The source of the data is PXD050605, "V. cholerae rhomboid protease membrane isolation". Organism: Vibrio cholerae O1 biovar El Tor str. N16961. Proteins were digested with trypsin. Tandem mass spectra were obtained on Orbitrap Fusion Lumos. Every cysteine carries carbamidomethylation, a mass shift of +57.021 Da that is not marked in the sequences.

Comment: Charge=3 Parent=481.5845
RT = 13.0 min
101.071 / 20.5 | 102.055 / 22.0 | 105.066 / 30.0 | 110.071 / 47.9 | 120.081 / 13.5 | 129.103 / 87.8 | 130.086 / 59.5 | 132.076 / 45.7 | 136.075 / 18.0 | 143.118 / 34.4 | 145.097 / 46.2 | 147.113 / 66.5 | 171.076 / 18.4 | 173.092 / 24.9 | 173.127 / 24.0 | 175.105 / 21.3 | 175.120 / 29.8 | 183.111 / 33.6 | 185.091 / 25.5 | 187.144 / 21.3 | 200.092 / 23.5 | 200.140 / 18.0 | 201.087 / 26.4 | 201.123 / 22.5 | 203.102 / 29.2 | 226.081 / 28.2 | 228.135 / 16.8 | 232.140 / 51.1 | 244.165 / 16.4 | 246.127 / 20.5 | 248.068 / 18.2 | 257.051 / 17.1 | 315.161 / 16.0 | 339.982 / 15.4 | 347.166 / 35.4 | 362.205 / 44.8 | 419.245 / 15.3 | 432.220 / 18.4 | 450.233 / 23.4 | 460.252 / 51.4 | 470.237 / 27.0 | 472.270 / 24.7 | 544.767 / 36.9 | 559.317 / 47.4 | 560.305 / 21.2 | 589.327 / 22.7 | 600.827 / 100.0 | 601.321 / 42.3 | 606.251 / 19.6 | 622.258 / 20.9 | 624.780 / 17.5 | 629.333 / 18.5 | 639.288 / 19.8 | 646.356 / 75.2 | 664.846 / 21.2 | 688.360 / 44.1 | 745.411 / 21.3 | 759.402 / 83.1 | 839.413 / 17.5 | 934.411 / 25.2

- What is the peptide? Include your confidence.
  NQSRPDVGNLSQK
Reliability: 99%
Not ruled out: none

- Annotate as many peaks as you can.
  101.071	imm. Q
129.103	y1-H2O
130.086	y1-NH3
147.113	y1
173.092	y3-NH3(2+)
226.081	b2-NH3
315.161	y6-NH3(2+)
362.205	y3
589.327	y5
600.827	y11(2+)
629.333	y6-NH3
646.356	y6
664.846	y12(2+)
745.411	y7

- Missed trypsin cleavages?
  None were missed.

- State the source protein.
  ATP-dependent ubiquitin transferase-like protein Cap2 (cap2, Q9KVG6), residues 333 to 345.